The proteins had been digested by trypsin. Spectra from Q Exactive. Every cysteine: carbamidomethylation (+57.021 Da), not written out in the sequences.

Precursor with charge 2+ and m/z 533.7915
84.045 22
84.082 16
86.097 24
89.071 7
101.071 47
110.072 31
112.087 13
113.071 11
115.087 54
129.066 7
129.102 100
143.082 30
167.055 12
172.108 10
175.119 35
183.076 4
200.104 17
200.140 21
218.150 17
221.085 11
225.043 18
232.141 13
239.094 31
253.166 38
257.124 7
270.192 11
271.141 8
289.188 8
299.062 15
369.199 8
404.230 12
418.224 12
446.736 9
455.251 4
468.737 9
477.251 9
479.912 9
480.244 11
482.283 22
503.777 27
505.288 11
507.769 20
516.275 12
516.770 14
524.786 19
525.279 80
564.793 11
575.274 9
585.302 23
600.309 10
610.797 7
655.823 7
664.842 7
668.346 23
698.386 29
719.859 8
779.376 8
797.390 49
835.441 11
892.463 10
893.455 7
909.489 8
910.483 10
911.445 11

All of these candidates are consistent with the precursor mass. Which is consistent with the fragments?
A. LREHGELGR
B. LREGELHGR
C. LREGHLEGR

B. Matching the b and y ions to the spectrum gives 10 for A, 14 for B and 10 for C.

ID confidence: confident
Fragment matches: 525.28 parent-NH3²⁺; 797.39 y7; 253.17 b2-NH3; 175.12 y1; 110.07 immonium H; 698.39 b6; 86.10 immonium L/I; 585.30 b5; 668.35 y6; 84.05 immonium E-H2O; 482.28 y4; 524.79 parent-H2O²⁺; 232.14 y2; 112.09 immonium R-NH3; 418.22 b7²⁺; 270.19 b2; 835.44 b7; 892.46 b8; 468.74 y8-NH3²⁺; 446.74 b8²⁺; 477.25 y8²⁺; 779.38 y7-H2O; 369.20 y3